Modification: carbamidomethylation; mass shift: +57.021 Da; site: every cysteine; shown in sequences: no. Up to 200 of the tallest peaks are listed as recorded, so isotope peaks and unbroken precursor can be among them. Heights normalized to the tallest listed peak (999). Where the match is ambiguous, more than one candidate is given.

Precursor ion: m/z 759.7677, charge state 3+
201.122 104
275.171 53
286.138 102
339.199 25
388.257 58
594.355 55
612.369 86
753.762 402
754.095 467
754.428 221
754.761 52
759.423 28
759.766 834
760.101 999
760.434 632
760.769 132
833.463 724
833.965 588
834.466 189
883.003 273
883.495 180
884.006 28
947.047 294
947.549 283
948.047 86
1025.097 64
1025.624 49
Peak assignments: 275.171 y3+ | 388.257 y4+ | 833.463 y16++ | 883.003 y17++ | 947.047 y18++ | 1025.097 y20++ | 286.138 b3+ | 612.369 b6+ | 594.355 b6-H2O+ | 201.122 a2+ | 753.762 parent-H2O+++ | 759.766 parent+++ | 754.095 parent-H2O+++ 13C | 754.428 parent-H2O+++ 13C2 | 754.761 parent-H2O+++ 13C3 | 760.101 parent+++ 13C | 760.434 parent+++ 13C2 | 760.769 parent+++ 13C3 | 833.965 y16++ 13C | 834.466 y16++ 13C2 | 947.549 y18++ 13C | 948.047 y18++ 13C2
Candidate: EVGVKVPVVVRLEGNNAELGAK
Confidence in the match: fairly confident, 90%
Other contenders: n/a
Formula: C100H173N29O31
Calculated monoisotopic mass: 2276.2852 Da
Cleavages seen: 7 of 21
Protein: Succinate--CoA ligase [ADP-forming] subunit beta (sucC, Q88FB2)
Residues whose order the peaks leave open: E1-V2, P7-E18, G20-K22

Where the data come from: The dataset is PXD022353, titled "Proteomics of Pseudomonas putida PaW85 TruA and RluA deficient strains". The biological source of the sample is Pseudomonas putida KT2440. The sample: strain: PaW85 (KT2440 isogenic); material: whole cells; genotype: rluA deletion; medium: M9 glucose + casamino acids; time: mid-log phase. Digestion protease: trypsin. Data were collected on LTQ Orbitrap XL.